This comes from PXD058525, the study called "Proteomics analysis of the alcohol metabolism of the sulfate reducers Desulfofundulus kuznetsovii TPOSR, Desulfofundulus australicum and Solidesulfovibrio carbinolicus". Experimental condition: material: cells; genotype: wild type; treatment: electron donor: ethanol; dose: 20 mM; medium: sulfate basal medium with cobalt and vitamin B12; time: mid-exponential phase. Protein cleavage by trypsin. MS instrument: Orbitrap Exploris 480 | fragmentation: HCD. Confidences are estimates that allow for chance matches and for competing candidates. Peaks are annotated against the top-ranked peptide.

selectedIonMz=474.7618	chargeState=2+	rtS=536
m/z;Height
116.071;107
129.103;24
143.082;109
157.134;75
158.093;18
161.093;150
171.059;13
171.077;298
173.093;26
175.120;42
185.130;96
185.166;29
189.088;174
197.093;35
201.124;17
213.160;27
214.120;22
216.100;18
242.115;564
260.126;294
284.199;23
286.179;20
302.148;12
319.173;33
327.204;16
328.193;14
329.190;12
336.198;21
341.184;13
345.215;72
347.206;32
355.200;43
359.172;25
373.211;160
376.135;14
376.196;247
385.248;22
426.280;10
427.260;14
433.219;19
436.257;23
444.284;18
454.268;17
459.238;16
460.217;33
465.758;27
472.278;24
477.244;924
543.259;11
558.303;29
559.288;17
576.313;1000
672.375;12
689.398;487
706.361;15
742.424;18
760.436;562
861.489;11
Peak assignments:
mz,ion
157.13,internal AL-CO
158.09,y1-NH3
161.09,a2
171.08,b2-H2O
173.09,internal TA
175.12,y1
185.13,internal AL
185.17,internal LV-CO
189.09,b2
201.12,internal VT
213.16,internal LV
216.10,internal TGG
242.12,b3-H2O
260.13,b3
284.20,internal ALV
286.18,internal TAL
302.15,y3-NH3
319.17,y3
336.20,y7-H2O^2
345.22,a4
355.20,b4-H2O
359.17,y4-NH3
373.21,b4
376.20,y4
385.25,internal TALV
444.28,a5
454.27,b5-H2O
459.24,y5-H2O
460.22,y5-NH3
465.76,prec-H2O^2
472.28,b5
477.24,y5
558.30,y6-H2O
559.29,y6-NH3
576.31,y6
672.38,y7-NH3
689.40,y7
742.42,y8-H2O
760.44,y8
861.49,y9
Best hit: STALVTGGSR (prob. 0.99)
Mods: none | Molecular formula: C38H69N13O15 | Matched intensity: 92% | Bond coverage: 8 of 9 | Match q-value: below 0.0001